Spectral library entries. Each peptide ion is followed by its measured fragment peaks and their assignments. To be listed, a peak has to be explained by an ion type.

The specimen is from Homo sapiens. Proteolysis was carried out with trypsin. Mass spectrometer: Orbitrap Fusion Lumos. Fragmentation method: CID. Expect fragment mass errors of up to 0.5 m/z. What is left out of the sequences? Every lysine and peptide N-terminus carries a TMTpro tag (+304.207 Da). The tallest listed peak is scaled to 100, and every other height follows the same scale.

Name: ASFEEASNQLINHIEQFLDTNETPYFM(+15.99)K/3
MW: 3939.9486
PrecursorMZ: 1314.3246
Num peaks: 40
451.4 14 y(1)
739.5 14 b(4)
868.6 17 b(5)
873.7 33 b(13)++
930.1 18 b(14)++
939.6 14 b(6)
994.8 37 b(15)++
1005.6 89 y(5)
1006.6 28 y(5) 13C
1058.6 29 b(16)++
1106.7 32 y(6)
1132.1 32 b(17)++
1189.0 53 b(18)++
1235.7 16 y(7)
1246.2 78 b(19)++
1268.7 21 b(9)
1269.6 14 b(9) 13C
1280.7 15 y(18)++
1296.7 20 b(20)++
1349.7 18 y(8)
1354.0 32 b(21)++
1381.8 23 b(10)
1418.5 79 b(22)++
1450.8 64 y(9)
1451.8 33 y(9) 13C
1460.0 74 b(23)-H2O++
1469.0 100 b(23)++
1494.8 45 b(11)
1495.7 26 b(11) 13C
1501.8 19 y(22)++
1565.8 26 y(10)
1566.7 18 y(10) 13C
1599.0 23 b(25)++
1608.8 23 b(12)
1609.8 16 b(12) 13C
1672.6 23 b(26)++
1678.8 21 y(11)
1746.0 24 b(13) or b(27)++
1859.0 14 b(14)
1860.0 17 b(14) 13C
P(correct): 0.99